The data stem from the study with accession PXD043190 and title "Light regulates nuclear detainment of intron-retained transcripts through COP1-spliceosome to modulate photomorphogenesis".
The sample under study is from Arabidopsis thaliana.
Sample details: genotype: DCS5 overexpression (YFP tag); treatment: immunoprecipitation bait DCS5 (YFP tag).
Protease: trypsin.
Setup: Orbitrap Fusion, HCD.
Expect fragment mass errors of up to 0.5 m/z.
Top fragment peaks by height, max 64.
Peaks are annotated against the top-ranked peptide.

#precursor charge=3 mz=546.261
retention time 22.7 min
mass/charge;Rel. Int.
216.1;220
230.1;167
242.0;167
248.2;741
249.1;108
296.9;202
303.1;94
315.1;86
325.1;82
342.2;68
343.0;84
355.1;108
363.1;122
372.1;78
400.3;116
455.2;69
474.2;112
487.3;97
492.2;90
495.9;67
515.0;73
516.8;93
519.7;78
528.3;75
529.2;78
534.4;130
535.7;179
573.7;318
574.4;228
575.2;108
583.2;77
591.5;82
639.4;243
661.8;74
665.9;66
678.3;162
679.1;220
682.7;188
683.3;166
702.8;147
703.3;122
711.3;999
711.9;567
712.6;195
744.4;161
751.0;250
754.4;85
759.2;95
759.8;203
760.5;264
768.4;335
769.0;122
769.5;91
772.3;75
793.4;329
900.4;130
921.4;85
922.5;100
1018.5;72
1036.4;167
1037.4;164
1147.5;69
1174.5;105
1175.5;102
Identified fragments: 248.2 y2, 363.1 y3, 492.2 y4, 591.5 y5, 678.3 y6, 793.4 y7, 921.4 y8, 1036.4 y9, 639.4 y11 2+, 682.7 y12 2+, 711.3 y13 2+, 768.4 y14 2+, 216.1 b2, 573.7 b11 2+, 230.1 y2-H2O, 474.2 y4-H2O, 1147.5 y10-NH3, 342.2 b4-H2O, 343.0 b4-NH3, 455.2 b5-H2O, 515.0 b10-H2O 2+
Call: TNGSIQDKDSVEDTK
Match confidence: very strong, 99%
Modifications: none
Theoretical neutral mass: 1635.7588 Da
Explained intensity: 45%
Bond coverage: 12 of 14
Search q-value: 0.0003